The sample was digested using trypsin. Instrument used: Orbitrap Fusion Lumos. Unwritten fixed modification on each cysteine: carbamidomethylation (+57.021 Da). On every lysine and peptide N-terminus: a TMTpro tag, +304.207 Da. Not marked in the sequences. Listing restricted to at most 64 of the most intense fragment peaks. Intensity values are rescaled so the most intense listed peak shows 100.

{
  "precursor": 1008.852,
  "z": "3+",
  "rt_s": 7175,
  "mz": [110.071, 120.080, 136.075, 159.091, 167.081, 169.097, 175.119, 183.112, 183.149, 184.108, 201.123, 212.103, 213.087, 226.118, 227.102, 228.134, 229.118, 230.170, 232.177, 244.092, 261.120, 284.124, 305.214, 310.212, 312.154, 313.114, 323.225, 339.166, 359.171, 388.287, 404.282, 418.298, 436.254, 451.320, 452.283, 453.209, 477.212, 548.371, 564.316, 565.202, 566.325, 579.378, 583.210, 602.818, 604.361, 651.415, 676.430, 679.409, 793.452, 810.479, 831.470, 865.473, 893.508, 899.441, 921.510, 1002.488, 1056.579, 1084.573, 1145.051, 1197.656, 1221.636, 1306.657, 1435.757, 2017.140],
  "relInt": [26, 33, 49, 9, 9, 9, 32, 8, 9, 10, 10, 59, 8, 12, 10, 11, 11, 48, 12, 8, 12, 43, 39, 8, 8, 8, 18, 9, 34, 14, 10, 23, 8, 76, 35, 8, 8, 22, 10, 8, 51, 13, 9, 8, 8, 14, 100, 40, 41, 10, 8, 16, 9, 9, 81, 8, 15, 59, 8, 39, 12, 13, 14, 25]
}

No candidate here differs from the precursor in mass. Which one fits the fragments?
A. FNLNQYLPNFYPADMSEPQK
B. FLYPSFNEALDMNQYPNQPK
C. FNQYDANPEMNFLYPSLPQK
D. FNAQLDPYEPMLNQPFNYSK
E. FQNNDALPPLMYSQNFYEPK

A
Series b and y, matched ions: 11 for A, 4 for B, 6 for C, 3 for D and 3 for E.

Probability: 99%
Interpreted peaks:
  451.32 y1
  579.38 y2
  676.43 y3
  1306.66 y9
  452.28 b1
  566.33 b2
  679.41 b3
  793.45 b4
  921.51 b5
  1084.57 b6
  1197.66 b7
  651.42 a3
  1056.58 a6
  169.10 internal-PA
  184.11 internal-PN-28
  212.10 internal-PN
  226.12 internal-PQ
  227.10 internal-EP
  228.13 internal-NL
  284.12 internal-PAD
  359.17 internal-PNF
  120.08 F immonium
  136.08 Y immonium
  305.21 cleaved tag